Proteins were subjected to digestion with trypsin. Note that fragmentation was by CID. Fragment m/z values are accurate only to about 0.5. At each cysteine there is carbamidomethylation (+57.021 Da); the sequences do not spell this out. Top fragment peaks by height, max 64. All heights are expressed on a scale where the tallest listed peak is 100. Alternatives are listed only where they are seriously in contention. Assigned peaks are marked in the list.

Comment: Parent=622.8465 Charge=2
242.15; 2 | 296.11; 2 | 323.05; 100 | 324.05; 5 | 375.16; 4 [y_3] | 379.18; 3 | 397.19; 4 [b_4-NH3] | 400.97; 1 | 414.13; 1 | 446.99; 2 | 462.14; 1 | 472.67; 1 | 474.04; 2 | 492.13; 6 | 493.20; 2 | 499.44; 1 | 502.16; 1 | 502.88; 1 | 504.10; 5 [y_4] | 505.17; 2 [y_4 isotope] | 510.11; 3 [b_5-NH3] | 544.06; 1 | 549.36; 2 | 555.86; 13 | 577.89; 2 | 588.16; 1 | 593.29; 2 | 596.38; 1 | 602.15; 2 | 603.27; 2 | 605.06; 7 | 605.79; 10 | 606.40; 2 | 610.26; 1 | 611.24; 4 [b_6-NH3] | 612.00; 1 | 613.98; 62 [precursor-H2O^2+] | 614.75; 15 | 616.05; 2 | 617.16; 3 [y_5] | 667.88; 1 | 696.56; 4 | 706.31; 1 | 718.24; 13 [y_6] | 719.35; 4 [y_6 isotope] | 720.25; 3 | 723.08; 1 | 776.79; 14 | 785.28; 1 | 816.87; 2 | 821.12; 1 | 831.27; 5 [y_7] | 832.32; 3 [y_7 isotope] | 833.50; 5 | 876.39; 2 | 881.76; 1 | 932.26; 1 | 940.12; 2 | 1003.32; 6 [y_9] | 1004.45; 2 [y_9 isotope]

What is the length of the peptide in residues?
11 residues.

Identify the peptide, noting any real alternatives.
{"QIATLTLEEAR": "very strong"}